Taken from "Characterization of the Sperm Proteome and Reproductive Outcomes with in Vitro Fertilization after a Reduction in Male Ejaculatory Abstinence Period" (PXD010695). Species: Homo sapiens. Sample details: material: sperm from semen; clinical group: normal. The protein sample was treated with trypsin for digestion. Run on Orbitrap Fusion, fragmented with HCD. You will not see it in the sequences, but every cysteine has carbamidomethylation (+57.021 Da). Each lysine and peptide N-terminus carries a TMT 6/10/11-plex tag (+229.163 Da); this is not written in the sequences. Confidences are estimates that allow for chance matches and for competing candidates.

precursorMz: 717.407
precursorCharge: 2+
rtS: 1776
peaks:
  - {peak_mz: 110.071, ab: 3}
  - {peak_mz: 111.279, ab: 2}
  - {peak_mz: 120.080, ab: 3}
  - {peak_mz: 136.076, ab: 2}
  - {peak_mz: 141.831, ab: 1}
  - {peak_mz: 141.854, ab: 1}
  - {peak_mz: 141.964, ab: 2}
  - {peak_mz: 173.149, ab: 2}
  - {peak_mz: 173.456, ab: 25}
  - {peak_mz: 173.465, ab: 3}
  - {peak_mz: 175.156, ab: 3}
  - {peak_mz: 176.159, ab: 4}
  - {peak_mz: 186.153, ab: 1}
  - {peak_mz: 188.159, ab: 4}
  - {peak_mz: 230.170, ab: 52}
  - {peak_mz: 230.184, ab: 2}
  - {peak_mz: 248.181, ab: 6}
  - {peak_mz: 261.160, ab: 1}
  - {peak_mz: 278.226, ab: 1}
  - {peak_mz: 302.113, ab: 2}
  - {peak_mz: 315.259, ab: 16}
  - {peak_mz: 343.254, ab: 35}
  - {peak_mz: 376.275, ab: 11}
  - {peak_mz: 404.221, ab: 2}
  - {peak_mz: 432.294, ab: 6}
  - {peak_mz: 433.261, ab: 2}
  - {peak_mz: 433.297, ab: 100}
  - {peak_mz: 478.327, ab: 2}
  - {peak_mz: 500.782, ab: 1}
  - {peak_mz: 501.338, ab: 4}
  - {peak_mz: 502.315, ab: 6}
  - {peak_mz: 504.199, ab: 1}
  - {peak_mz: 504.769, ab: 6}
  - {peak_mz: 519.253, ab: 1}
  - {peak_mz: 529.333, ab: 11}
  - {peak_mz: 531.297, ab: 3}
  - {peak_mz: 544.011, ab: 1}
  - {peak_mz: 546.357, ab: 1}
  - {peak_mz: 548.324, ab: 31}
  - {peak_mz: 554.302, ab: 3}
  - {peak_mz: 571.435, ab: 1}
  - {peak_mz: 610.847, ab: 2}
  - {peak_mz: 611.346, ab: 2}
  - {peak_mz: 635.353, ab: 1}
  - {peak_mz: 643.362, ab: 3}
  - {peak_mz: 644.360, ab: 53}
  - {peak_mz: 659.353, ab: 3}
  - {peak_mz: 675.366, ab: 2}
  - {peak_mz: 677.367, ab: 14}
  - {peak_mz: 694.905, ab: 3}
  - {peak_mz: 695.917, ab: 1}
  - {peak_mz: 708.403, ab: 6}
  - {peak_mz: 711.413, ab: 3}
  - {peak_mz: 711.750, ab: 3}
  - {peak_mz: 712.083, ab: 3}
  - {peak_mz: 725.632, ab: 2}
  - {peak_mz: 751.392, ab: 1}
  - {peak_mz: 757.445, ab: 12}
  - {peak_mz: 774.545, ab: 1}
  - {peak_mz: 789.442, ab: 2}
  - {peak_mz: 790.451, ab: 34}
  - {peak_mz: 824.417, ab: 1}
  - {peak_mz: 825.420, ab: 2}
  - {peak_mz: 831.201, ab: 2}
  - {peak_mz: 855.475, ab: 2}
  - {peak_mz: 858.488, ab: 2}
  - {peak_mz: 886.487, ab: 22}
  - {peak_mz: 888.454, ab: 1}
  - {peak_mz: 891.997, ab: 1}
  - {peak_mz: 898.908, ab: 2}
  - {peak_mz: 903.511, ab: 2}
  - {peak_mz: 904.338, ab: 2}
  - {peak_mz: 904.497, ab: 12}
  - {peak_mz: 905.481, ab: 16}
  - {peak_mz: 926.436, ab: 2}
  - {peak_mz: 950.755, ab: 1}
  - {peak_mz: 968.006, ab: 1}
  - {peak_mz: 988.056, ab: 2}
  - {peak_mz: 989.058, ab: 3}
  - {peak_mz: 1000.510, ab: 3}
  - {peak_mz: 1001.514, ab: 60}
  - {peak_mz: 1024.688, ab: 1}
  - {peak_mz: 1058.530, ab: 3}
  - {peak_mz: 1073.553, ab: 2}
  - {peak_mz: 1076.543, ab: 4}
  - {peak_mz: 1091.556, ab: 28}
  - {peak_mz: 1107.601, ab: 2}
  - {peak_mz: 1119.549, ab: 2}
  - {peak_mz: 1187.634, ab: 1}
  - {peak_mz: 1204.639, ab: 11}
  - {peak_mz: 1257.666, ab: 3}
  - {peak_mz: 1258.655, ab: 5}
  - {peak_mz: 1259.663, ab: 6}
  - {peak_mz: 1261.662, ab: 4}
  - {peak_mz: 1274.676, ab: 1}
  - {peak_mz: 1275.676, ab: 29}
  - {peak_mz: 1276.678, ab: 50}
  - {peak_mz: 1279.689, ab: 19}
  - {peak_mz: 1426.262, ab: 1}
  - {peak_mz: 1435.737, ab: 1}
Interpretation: LWDLEN[+0.9840]GK (0.99)
Mods: deamidation on N6
Formula: C60[13C]8H106N12[15N]2O19
Share of listed intensity explained: 63%
Backbone bonds with an ion: 7 of 7
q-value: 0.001
Source protein: Superkiller complex protein 8 (SKIC8, Q9GZS3)
Species: Homo sapiens
Precursor neutral mass: 1432.799 Da
Order not shown by the fragments: none
Explained peaks: 230.170 is cleaved tag; 302.113 is WD internal; 315.259 is a1; 343.254 is b1; 376.275 is y1; 433.297 is y2; 501.338 is a2; 529.333 is b2; 531.297 is y3-NH3; 548.324 is y3; 644.360 is b3; 659.353 is y4-H2O; 677.367 is y4; 708.403 is parent-H2O^2; 757.445 is b4; 790.451 is y5; 858.488 is a5; 886.487 is b5; 888.454 is y6-NH3; 905.481 is y6; 1001.514 is b6; 1058.530 is b7; 1073.553 is y7-H2O; 1091.556 is y7